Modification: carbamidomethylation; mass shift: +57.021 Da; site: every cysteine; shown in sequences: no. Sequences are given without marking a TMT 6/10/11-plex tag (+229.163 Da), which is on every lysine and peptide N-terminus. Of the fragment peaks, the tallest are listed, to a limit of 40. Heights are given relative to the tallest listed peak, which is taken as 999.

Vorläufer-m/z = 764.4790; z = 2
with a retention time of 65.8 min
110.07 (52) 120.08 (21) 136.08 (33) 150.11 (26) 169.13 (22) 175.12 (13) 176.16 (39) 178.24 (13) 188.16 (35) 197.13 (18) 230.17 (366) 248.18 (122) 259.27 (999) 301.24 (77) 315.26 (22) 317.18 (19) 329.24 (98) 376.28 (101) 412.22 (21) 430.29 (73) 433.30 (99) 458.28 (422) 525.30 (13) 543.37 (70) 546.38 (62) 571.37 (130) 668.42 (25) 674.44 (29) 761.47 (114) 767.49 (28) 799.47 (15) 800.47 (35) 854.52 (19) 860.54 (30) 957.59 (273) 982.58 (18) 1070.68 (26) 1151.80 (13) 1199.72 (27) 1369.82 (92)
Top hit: VEIPVSQLGK, 99%
PTMs: only the fixed ones; Formula: C64[13C]8H124N14[15N]2O19; Matched intensity: 58%; Source protein: Glutamine synthetase (glnA, P12425); Taxon: Bacillus subtilis; Observed mass: 1526.943 Da; Order not shown by the fragments: none
Explained peaks:
110.07 (52)[n/a] 120.08 (21)[n/a] 136.08 (33)[n/a] 150.11 (26)[n/a] 169.13 (22)[internal PV-CO] 175.12 (13)[n/a] 176.16 (39)[n/a] 178.24 (13)[n/a] 188.16 (35)[n/a] 197.13 (18)[internal PV] 230.17 (366)[intact tag] 248.18 (122)[n/a] 259.27 (999)[n/a] 301.24 (77)[a1] 315.26 (22)[n/a] 317.18 (19)[n/a] 329.24 (98)[b1] 376.28 (101)[y1] 412.22 (21)[internal PVSQ] 430.29 (73)[a2] 433.30 (99)[y2] 458.28 (422)[b2] 525.30 (13)[internal PVSQL] 543.37 (70)[a3] 546.38 (62)[y3] 571.37 (130)[b3] 668.42 (25)[b4] 674.44 (29)[y4] 761.47 (114)[y5] 767.49 (28)[b5] 799.47 (15)[n/a] 800.47 (35)[n/a] 854.52 (19)[b6] 860.54 (30)[y6] 957.59 (273)[y7] 982.58 (18)[b7] 1070.68 (26)[y8] 1151.80 (13)[n/a] 1199.72 (27)[y9] 1369.82 (92)[n/a]

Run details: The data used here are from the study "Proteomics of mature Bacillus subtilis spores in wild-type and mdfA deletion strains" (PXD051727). Taxonomy: Bacillus subtilis PY79. The sample: strain: PY79; material: mature spores; extract: high pH reversed-phase peptide fraction; fraction: 5. The proteins were cleaved with trypsin. What were the spectra measured on? Orbitrap Fusion.